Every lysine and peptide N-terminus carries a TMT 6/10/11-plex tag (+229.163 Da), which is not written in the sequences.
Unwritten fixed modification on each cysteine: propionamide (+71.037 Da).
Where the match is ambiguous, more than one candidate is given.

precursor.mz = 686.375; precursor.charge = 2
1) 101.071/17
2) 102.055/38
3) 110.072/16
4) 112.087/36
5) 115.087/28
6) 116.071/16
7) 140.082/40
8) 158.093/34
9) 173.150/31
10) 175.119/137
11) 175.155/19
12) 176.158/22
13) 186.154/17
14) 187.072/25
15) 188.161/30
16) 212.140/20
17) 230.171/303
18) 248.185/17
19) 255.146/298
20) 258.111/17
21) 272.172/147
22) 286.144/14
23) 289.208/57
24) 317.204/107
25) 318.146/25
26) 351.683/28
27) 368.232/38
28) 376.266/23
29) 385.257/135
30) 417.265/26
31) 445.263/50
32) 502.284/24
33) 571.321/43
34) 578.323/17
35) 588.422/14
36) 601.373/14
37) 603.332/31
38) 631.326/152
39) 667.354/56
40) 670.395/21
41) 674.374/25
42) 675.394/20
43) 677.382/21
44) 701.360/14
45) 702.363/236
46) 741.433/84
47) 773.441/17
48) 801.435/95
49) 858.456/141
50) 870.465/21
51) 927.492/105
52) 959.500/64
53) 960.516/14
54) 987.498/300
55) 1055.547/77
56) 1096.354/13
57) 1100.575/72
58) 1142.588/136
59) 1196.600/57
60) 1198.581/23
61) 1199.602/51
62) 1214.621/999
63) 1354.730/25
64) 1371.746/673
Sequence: SQGEAVGELPR, 99%
PTMs: only the fixed ones | Chemical formula: C55[13C]4H99N16[15N]O20 | Calculated monoisotopic mass: 1370.7357 Da
Peak labels: 175.119 (y1), 272.172 (y2), 385.257 (y3), 571.321 (y5), 670.395 (y6), 741.433 (y7), 870.465 (y8), 927.492 (y9), 1055.547 (y10), 317.204 (b1), 445.263 (b2), 502.284 (b3), 631.326 (b4), 702.363 (b5), 801.435 (b6), 858.456 (b7), 987.498 (b8), 1100.575 (b9), 158.093 (y1-NH3), 255.146 (y2-NH3), 368.232 (y3-NH3), 289.208 (a1), 417.265 (a2), 603.332 (a4), 773.441 (a6), 959.500 (a8), 1371.746 (p), 187.072 (int(GE)), 258.111 (int(GEA)), 101.071 (immonium Q), 102.055 (immonium E), 112.087 (immonium R-NH3), 230.171 (tag ion)

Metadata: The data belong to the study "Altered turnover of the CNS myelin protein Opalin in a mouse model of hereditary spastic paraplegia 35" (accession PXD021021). The sample is from Mus musculus. The sample: material: brain myelin; mixed conditions: wild type and FA2H knockout at 6, 13 and 17 months. Digestion enzyme: trypsin. Instrument for these spectra: LTQ Orbitrap Velos. Fragment m/z values are singly charged equivalents where a charge could be assigned, and as recorded otherwise.